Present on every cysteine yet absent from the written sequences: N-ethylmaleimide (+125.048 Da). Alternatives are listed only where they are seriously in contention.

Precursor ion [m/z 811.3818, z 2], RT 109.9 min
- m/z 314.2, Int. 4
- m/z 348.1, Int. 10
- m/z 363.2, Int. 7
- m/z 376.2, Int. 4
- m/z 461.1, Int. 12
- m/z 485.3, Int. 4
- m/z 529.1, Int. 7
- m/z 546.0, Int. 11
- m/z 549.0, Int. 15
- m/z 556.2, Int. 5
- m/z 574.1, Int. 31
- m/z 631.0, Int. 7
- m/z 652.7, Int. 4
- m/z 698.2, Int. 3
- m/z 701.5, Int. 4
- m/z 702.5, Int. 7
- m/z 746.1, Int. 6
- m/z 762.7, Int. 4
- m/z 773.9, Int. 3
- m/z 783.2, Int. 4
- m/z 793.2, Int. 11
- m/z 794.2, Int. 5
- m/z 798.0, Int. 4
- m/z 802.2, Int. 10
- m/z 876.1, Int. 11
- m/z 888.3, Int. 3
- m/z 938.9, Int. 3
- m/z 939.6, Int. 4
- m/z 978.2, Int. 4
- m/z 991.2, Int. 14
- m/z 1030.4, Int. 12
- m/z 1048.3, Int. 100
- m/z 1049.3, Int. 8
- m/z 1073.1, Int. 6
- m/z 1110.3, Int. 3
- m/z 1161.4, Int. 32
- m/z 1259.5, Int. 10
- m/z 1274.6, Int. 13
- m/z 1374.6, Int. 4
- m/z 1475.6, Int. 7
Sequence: FAELLGDCVWDTK - very high, 99%
Monoisotopic mass: 1620.7494 Da
Precursor mass error: -0.2 ppm
Matched intensity: 78%
Precursor neutral mass: 1620.749 Da
Order not shown by the fragments: F1-A2, C8-V9
Identified fragments: y3 at 363.2, y4 at 549.0, y6 at 876.1, y7 at 991.2, y8 at 1048.3, y9 at 1161.4, y10 at 1274.6, y11^2 at 702.5, b3 at 348.1, b4 at 461.1, b5 at 574.1, b7 at 746.1, b10 at 1259.5, b11 at 1374.6, b12 at 1475.6, y8-18 at 1030.4, b5-18 at 556.2, a5 at 546.0, prec-18^2 at 802.2, y8 M+1 at 1049.3

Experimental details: The digest was prepared with trypsin. Instrument = Orbitrap Fusion Lumos; fragmentation = CID. The fragment scans are low resolution (about ±0.5 m/z).